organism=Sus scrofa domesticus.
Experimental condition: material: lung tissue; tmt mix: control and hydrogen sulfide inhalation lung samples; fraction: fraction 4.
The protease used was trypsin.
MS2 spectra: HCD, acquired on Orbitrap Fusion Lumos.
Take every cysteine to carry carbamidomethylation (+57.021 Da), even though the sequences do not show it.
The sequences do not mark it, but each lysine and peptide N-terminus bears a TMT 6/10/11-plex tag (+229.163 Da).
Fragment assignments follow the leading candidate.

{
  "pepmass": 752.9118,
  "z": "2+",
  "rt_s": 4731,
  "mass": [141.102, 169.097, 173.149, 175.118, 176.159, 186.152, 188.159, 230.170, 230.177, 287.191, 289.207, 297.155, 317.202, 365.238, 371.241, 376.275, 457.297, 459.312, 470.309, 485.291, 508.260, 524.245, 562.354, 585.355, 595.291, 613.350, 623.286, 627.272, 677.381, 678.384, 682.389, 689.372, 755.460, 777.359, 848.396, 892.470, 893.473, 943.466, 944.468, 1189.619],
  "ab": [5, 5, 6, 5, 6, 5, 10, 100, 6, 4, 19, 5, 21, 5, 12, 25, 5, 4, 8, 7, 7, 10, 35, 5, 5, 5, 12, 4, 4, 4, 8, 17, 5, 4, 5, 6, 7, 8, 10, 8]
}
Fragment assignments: 230.170 (cleaved tag), 562.354 (y2), 376.275 (y1), 317.202 (b1), 289.207 (a1), 943.466 (b8), 485.291 (b3), 892.470 (y6), 297.155 (internal PAQ), 613.350 (b4), 457.297 (a3), 585.355 (a4), 677.381 (y3)
Peptide call: SPAQGSADWK, almost certain, 99%
Molecular formula: C61[13C]8H107N15[15N]2O20 | Monoisotopic mass: 1503.8087 Da | Backbone bonds with an ion: 6 of 9 | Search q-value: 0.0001 | Measured neutral mass: 1503.809 Da | Stretches of unproven order: P2-A3, G5-A7